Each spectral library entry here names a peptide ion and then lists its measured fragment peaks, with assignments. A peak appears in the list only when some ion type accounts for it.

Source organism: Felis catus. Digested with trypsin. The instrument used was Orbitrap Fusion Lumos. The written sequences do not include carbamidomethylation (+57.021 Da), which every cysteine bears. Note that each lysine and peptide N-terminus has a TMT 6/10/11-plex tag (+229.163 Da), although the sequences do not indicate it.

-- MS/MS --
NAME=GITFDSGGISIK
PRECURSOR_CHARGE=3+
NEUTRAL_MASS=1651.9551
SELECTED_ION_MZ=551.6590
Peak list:
120.080|97 <imm. F> / 143.117|47 <int GI-CO> / 145.060|10 <int SG> / 171.112|14 <int GI> / 173.128|81 <int IS-CO> / 201.123|34 <int IS> / 202.081|19 <int SGG> / 230.169|109 <tag ion>
258.144|15 <int GIS> / 263.101|39 <int FD> / 287.191|23 <b1> / 315.165|13 <int SGGI> / 359.248|11 <y1-NH3> / 364.149|12 <int TFD> / 364.746|13 <y5-H2O++> / 372.279|30 <a2>
376.274|666 <y1> / 400.274|100 <b2> / 483.311|50 <b3-H2O> / 489.358|286 <y2> / 501.321|219 <b3> / 545.655|10 <precursor-H2O+++> / 558.379|29 <y3-H2O> / 576.390|999 <y3>
620.394|32 <a4> / 630.379|17 <b4-H2O> / 648.390|134 <b4> / 689.473|36 <y4> / 746.493|41 <y5> / 763.416|309 <b5> / 803.517|22 <y6> / 822.452|18 <a6>
832.438|12 <b6-H2O> / 850.448|85 <b6> / 879.470|13 <a7> / 889.457|24 <b7-H2O> / 907.468|173 <b7> / 936.495|86 <a8> / 946.478|53 <b8-H2O> / 964.489|886 <b8>
1049.576|25 <a9> / 1077.572|35 <b9> / 1146.594|63 <b10-H2O> / 1164.607|15 <b10>
Confidence: 99%

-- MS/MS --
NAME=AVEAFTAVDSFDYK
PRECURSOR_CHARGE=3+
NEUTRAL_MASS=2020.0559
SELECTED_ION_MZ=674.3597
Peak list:
120.080|646 <imm. F> / 136.075|88 <imm. Y> / 143.118|46 <int AV-CO> / 145.097|43 <int TA-CO> / 171.112|49 <int AV> / 173.091|65 <int TA> / 175.070|34 <int DS-CO> / 203.066|63 <int DS>
207.112|98 <int SF-CO> / 215.102|58 <int VD> / 230.169|343 <tag ion> / 235.107|59 <int SF> / 263.101|38 <int FD> / 273.212|38 <a1> / 286.138|35 <int AVD> / 301.206|111 <b1>
332.123|60 <int DSF-H2O> / 350.133|52 <int DSF> / 372.278|38 <a2> / 376.275|624 <y1> / 387.186|44 <int TAVD> / 400.275|147 <b2> / 465.161|41 <int DSFD> / 501.320|34 <a3>
529.317|454 <b3> / 539.338|943 <y2> / 572.359|46 <a4> / 582.343|73 <b4-H2O> / 600.354|999 <b4> / 636.354|56 <y3-H2O> / 654.364|828 <y3> / 719.427|121 <a5>
747.422|641 <b5> / 801.432|237 <y4> / 820.471|38 <a6> / 830.458|495 <b6-H2O> / 848.469|446 <b6> / 870.457|45 <y5-H2O> / 888.464|294 <y5> / 891.518|33 <a7>
901.495|269 <b7-H2O> / 919.505|494 <b7> / 985.479|105 <y6-H2O> / 1003.490|441 <y6> / 1018.575|94 <b8> / 1102.556|109 <y7> / 1133.603|75 <b9> / 1202.624|98 <b10-H2O>
Confidence: 99%

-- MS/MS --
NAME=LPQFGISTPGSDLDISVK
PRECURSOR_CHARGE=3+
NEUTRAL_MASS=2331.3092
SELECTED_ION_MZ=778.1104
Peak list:
101.071|125 <imm. Q> / 120.080|582 <imm. F> / 230.169|704 <tag ion> / 315.258|81 <a1> / 343.254|327 <b1> / 357.139|194 <int PGSD> / 376.275|999 <y1> / 475.344|250 <y2>
562.375|484 <y3> / 568.365|187 <b3> / 585.250|245 <int PGSDLD> / 630.359|130 <y10++> / 675.458|286 <y4> / 715.431|207 <b4> / 772.453|612 <b5> / 790.484|337 <y5>
857.539|88 <a6> / 885.538|193 <b6> / 903.571|87 <y6> / 972.568|254 <b7> / 1045.624|100 <a8> / 1055.605|105 <b8-H2O> / 1073.616|246 <b8> / 1259.701|257 <y10>
Confidence: 99%